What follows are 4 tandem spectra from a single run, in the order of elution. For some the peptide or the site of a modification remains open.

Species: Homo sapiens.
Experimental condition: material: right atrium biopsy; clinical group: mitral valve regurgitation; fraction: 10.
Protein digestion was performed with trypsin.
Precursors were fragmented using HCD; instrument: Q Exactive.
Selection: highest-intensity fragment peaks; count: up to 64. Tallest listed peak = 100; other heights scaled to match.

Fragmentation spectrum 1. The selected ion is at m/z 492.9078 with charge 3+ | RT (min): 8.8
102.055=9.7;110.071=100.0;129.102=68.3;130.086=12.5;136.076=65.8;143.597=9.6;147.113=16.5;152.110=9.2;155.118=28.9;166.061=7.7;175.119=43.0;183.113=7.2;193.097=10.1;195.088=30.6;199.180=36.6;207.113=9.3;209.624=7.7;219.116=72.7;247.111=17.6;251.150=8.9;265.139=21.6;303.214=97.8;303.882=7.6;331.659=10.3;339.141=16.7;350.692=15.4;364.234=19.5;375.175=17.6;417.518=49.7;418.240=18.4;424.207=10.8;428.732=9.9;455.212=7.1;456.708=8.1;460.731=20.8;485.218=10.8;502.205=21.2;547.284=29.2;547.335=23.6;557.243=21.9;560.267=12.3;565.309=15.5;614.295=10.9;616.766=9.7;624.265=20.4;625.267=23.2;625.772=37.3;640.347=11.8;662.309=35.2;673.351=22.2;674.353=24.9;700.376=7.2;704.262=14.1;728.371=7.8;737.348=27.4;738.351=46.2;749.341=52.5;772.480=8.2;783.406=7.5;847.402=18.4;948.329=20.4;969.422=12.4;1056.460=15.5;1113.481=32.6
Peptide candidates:
#1 IIHGSGYSDEDKR (prob. 60%)
#2 IIHGSGYSDEDRK (prob. 40%)
The evidence is split between these peptides.
Interpreted peaks, assuming the first:
Imm-E	102.055
Imm-H	110.071
Imm-Y	136.076
y2-NH3++	143.597
y2++	152.110
y1	175.119
int HG	195.088
a2	199.180
y3++	209.624
int IH	251.150
y4-H2O++	265.139
y2	303.214
y5++	331.659
int HGSG	339.141
b3	364.234
y6++	375.175
y11+++	417.518
y3	418.240
y12+++	455.212
y7++	456.708
y8++	485.218
y4	547.284
y10++	557.243
b6	565.309
y11-H2O++	616.766
y11++	625.772
y5	662.309
a7	700.376
b7	728.371
y6	749.341
y8	969.422
y9	1056.460
y10	1113.481

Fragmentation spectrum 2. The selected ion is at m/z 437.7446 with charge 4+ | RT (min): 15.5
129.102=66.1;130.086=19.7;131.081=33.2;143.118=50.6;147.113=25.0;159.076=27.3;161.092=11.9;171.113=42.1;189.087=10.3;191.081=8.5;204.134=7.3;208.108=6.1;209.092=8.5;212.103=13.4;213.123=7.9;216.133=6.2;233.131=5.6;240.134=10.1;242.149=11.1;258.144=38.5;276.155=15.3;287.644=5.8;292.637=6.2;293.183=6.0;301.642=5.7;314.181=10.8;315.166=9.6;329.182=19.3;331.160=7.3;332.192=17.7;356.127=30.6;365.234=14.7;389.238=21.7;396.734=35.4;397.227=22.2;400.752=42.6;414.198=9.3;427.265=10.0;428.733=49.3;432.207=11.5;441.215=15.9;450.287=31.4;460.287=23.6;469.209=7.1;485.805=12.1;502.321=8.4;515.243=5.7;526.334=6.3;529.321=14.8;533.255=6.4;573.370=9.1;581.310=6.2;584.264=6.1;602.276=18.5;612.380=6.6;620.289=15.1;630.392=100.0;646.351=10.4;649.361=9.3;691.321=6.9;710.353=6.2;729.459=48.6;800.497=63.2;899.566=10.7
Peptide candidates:
#1 TSKDTSASAVAVGLKQGK (prob. 99%)
Interpreted peaks:
y1-H2O	129.102
y1-NH3	130.086
int SA-CO	131.081
int AV-CO	143.118
y1	147.113
int SA	159.076
a2	161.092
int AV	171.113
b2	189.087
y2	204.134
int SK	216.133
int SAV-H2O	240.134
int AVA	242.149
int SAV	258.144
b6-H2O++	301.642
y3-H2O	314.181
y3-NH3	315.166
int ASAV	329.182
int SKD	331.160
y3	332.192
y7++	365.234
y8++	400.752
b4-H2O	414.198
int GLKQ	427.265
b4	432.207
y9++	450.287
y4	460.287
y10++	485.805
b5-H2O	515.243
y11++	529.321
b5	533.255
y5	573.370
b6-H2O	602.276
b6	620.289
y6	630.392
b7	691.321
y7	729.459
y8	800.497
y9	899.566

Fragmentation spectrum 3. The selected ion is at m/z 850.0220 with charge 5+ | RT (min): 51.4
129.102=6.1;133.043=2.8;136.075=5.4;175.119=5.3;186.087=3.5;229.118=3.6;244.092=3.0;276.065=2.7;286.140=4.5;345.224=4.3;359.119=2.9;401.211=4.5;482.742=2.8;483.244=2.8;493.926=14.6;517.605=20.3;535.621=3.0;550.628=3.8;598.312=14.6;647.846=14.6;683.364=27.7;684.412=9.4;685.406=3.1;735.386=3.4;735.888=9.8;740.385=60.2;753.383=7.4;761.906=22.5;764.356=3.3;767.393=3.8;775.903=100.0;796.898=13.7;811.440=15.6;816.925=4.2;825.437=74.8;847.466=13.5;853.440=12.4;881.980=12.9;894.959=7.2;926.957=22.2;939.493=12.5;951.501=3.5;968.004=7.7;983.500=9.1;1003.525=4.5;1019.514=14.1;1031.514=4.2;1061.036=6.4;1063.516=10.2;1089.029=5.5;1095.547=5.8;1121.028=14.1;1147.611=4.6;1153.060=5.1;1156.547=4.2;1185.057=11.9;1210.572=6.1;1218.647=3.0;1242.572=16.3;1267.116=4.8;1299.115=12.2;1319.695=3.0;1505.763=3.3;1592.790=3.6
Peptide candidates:
#1 KPRPTRAEGSDVANAVLDGADC[+57.0215]IM[+15.9949]LSGETAKGDYPLEAVR (prob. 99%)
Interpreted peaks:
Imm-C(cam)	133.043
Imm-Y	136.075
y1	175.119
int AN	186.087
int LD	229.118
int DGA	244.092
int DC[+57.0215]	276.065
int DVA	286.140
y3	345.224
int DGAD	359.119
b14+++	493.926
b15+++	517.605
b16+++	550.628
b11++	598.312
b12++	647.846
b13++	683.364
b14++	740.385
y14++	753.383
b15-NH3++	767.393
b15++	775.903
y15++	796.898
b16-NH3++	816.925
b16++	825.437
y7	847.466
y16++	853.440
b17++	881.980
y17-CH4SO++	894.959
y17++	926.957
b18++	939.493
y18-CH4SO++	951.501
b19++	968.004
y18++	983.500
b20++	1003.525
y9	1019.514
y19-CH4SO++	1031.514
b21++	1061.036
y19++	1063.516
y20-CH4SO++	1089.029
y20++	1121.028
y10	1147.611
y22-CH4SO++	1153.060
y21++	1156.547
y22++	1185.057
y23-CH4SO++	1210.572
y11	1218.647
y23++	1242.572
y24-CH4SO++	1267.116
y24++	1299.115
y12	1319.695
y14	1505.763
y15	1592.790

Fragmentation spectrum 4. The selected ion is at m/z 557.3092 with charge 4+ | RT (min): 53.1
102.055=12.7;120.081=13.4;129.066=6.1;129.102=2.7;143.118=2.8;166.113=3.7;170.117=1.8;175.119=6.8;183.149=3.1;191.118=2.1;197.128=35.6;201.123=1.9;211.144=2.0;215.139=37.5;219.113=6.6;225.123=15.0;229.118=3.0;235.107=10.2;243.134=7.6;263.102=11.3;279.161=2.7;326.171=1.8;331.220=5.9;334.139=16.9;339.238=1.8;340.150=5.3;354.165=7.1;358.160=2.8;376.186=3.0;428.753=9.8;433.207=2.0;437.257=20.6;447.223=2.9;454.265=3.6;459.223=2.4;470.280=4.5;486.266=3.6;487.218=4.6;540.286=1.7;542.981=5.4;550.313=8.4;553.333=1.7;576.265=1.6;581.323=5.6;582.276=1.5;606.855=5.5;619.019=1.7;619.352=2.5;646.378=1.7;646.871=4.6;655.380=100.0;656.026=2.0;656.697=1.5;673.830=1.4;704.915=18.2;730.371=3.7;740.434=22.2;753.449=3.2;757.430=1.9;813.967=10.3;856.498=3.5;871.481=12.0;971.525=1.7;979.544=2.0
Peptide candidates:
#1 EIELDFAVPLKDVTVPERR (prob. 99%)
Interpreted peaks:
a1	102.055
Imm-F	120.081
y2++	166.113
y1	175.119
int PL-CO	183.149
int FA-CO	191.118
int VP	197.128
int VT	201.123
int PL	211.144
a2	215.139
int FA	219.113
b2-H2O	225.123
int LD	229.118
int DF-CO	235.107
b2	243.134
int DF	263.102
y4++	279.161
int VPE	326.171
y2	331.220
int DFA	334.139
int PLK	339.238
int ELD-H2O	340.150
b3-H2O	354.165
int ELD	358.160
int LDF	376.186
y7++	428.753
int DFAV	433.207
y11+++	437.257
int LDFA	447.223
int PLKD	454.265
y12+++	470.280
y8++	486.266
y4-NH3	540.286
y14+++	542.981
y9++	550.313
int PLKDV	553.333
y15+++	581.323
b5-H2O	582.276
y10++	606.855
y16+++	619.019
y16+++ isotope	619.352
y11-H2O++	646.378
y11-NH3++	646.871
y11++	655.380
y12++	704.915
y13++	740.434
y6	757.430
y14++	813.967
y7	856.498
y15++	871.481
y8	971.525